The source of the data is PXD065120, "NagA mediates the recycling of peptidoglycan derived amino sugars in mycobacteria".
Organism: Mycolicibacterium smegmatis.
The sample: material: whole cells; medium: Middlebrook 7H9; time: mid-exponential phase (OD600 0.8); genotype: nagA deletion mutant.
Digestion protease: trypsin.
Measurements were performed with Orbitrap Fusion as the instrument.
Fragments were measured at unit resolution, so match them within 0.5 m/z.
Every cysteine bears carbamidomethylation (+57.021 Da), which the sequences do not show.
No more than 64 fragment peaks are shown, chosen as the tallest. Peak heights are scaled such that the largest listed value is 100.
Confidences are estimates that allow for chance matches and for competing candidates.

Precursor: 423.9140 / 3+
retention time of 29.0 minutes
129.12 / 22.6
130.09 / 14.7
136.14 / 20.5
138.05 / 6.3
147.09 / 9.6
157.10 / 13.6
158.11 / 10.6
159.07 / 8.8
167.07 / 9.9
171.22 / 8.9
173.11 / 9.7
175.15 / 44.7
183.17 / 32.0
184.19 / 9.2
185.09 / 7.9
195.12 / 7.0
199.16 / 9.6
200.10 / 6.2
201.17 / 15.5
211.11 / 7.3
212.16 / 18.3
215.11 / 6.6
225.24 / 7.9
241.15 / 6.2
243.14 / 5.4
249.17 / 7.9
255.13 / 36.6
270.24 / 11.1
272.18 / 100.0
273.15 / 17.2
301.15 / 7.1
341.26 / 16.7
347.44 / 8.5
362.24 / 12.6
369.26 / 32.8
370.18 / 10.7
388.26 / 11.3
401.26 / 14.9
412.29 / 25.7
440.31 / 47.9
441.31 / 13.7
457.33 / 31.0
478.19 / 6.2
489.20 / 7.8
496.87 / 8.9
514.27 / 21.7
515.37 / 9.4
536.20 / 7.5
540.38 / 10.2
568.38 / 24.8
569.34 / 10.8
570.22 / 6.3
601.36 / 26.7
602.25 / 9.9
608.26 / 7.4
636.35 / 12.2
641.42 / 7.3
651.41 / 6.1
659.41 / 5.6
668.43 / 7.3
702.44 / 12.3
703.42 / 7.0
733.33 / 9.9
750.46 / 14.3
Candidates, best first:
* RLVAQTSLEPR, probability 0.99
PTMs: none
Calculated monoisotopic mass: 1268.7201 Da
Share of listed intensity explained: 56%
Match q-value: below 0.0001
From protein: Delta-aminolevulinic acid dehydratase (hemB, A0QR20)
Position in protein: 19-29
Precursor neutral mass: 1268.720 Da
Order not shown by the fragments: R1-L2
Fragment ions:
129.12 / 22.6 = a1+
130.09 / 14.7 = n/a
136.14 / 20.5 = n/a
138.05 / 6.3 = n/a
147.09 / 9.6 = n/a
157.10 / 13.6 = y1-H2O+
158.11 / 10.6 = n/a
159.07 / 8.8 = n/a
167.07 / 9.9 = n/a
171.22 / 8.9 = n/a
173.11 / 9.7 = n/a
175.15 / 44.7 = y1+
183.17 / 32.0 = n/a
184.19 / 9.2 = n/a
185.09 / 7.9 = n/a
195.12 / 7.0 = n/a
199.16 / 9.6 = n/a
200.10 / 6.2 = n/a
201.17 / 15.5 = y3++
211.11 / 7.3 = n/a
212.16 / 18.3 = n/a
215.11 / 6.6 = n/a
225.24 / 7.9 = n/a
241.15 / 6.2 = n/a
243.14 / 5.4 = n/a
249.17 / 7.9 = n/a
255.13 / 36.6 = y2-NH3+
270.24 / 11.1 = b2+
272.18 / 100.0 = y2+
273.15 / 17.2 = n/a
301.15 / 7.1 = y5++
341.26 / 16.7 = a3+
347.44 / 8.5 = n/a
362.24 / 12.6 = n/a
369.26 / 32.8 = b3+
370.18 / 10.7 = b3+ isotope
388.26 / 11.3 = n/a
401.26 / 14.9 = y3+
412.29 / 25.7 = a4+
440.31 / 47.9 = b4+
441.31 / 13.7 = b4+ isotope
457.33 / 31.0 = n/a
478.19 / 6.2 = n/a
489.20 / 7.8 = n/a
496.87 / 8.9 = n/a
514.27 / 21.7 = y4+
515.37 / 9.4 = y4+ isotope
536.20 / 7.5 = n/a
540.38 / 10.2 = n/a
568.38 / 24.8 = b5+
569.34 / 10.8 = b5+ isotope
570.22 / 6.3 = n/a
601.36 / 26.7 = y5+
602.25 / 9.9 = y5+ isotope
608.26 / 7.4 = n/a
636.35 / 12.2 = n/a
641.42 / 7.3 = n/a
651.41 / 6.1 = b6-H2O+
659.41 / 5.6 = n/a
668.43 / 7.3 = n/a
702.44 / 12.3 = y6+
703.42 / 7.0 = y6+ isotope
733.33 / 9.9 = n/a
750.46 / 14.3 = n/a